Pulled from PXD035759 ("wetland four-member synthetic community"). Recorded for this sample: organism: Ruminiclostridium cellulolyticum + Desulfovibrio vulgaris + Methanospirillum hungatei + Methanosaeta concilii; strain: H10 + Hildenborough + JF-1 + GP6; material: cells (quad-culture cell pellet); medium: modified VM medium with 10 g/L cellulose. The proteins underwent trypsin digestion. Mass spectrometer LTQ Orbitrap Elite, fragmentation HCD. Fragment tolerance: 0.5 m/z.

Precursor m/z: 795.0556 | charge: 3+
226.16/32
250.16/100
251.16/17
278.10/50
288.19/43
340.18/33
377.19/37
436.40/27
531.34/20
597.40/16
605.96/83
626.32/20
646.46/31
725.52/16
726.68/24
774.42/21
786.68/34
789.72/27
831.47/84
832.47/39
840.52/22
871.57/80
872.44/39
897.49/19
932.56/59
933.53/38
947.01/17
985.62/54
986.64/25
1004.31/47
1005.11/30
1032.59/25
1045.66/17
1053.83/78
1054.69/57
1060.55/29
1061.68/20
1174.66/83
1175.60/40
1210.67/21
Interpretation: NYVDEIKGIASNFTGQDQDIR
Estimated confidence: 99%
Modifications: none
Molecular formula: C102H159N29O37
Matched intensity: 46%
Cleavages seen: 10 of 20
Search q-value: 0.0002
Protein's organism: Ruminiclostridium cellulolyticum
Explained peaks:
ion	m/z
a(2)	250.16
b(2)	278.10
y(2)	288.19
b(3)	377.19
y(4)	531.34
y(10)++	597.40
y(5)	646.46
b(13)++	726.68
y(6)	774.42
y(7)	831.47
y(7) 13C	832.47
y(8)	932.56
y(8) 13C	933.53
y(18)++	1004.31
b(9)	1032.59
y(19)++	1053.83